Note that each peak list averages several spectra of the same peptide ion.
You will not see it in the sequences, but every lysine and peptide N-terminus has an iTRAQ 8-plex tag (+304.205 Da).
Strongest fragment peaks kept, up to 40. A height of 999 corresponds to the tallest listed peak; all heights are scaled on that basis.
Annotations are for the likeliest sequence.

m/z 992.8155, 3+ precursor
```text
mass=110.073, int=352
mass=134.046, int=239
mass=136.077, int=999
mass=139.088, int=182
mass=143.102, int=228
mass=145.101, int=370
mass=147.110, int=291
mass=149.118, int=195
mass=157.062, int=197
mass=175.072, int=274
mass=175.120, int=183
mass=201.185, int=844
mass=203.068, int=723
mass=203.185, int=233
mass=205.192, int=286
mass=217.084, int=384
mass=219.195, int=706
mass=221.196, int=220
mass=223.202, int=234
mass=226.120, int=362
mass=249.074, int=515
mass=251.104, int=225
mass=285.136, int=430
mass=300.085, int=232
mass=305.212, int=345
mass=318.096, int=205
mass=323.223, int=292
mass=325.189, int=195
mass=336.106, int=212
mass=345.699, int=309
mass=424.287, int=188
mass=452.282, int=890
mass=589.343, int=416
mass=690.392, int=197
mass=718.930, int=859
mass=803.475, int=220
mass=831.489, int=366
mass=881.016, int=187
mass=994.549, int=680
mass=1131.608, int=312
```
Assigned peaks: 134.046 y1, 249.074 y2, 336.106 y3, 452.282 b1, 589.343 b2, 690.392 b3, 345.699 b3++, 803.475 b4, 718.930 b8++, 831.489 b10++, 881.016 b11++, 1131.608 b16++, 318.096 y3-H2O, 424.287 a1, 175.072 internal-DS-CO, 203.068 internal-DS, 217.084 internal-TD, 226.120 internal-PQ, 325.189 internal-PQV, 110.073 imm H, 136.077 imm Y, 305.212 tag ion
Top hit: FHTLSGGKPQVEGAEDYTDSDD
How sure: 99%
Alternatives: nothing close
Mods: only the fixed ones
Bond coverage: 11 of 21
Taxon: Escherichia coli
Order not shown by the fragments: S5-K8, P9-Q10, E12-D16, Y17-D19

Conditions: Sample: Escherichia coli. The fragments were produced by HCD.